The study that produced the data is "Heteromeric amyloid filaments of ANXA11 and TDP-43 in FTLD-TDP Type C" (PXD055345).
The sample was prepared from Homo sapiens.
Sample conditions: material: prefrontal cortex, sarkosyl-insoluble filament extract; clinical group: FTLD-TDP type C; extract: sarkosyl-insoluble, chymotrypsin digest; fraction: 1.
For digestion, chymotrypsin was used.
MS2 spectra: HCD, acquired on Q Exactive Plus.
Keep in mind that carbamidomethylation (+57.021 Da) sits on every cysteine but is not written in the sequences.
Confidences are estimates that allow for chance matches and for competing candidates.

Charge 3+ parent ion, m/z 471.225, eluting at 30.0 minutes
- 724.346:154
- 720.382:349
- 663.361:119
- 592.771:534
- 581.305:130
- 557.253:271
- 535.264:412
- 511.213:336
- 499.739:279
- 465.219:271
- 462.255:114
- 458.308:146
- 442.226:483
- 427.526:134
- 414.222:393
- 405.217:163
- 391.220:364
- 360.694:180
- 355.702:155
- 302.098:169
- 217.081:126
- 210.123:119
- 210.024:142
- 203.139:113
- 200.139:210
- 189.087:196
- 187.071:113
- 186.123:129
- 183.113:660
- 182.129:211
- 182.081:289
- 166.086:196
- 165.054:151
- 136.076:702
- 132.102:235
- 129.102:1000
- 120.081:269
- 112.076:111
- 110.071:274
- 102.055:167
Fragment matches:
132.10  y1
136.08  immonium Y
186.12  internal GK
187.07  internal AD
200.14  a2
210.12  b2-H2O
302.10  internal ADD
360.69  y6++
442.23  y7++
465.22  precursor-H2O+++
499.74  y8++
511.21  b5-H2O
535.26  y4
557.25  y9++
592.77  y10++
663.36  y5
720.38  y6
Proposed peptide: QVADDYGKCSRL [almost certain, 99%]
Modifications: only the fixed ones
Chemical formula: C58H94N18O21S
Calculated monoisotopic mass: 1410.6562 Da
Intensity explained: 46%
Source protein: Probable ATP-dependent RNA helicase DDX17 (DDX17, Q92841)
Taxon: Homo sapiens
Order taken from the database: Q1-V2, C9-R11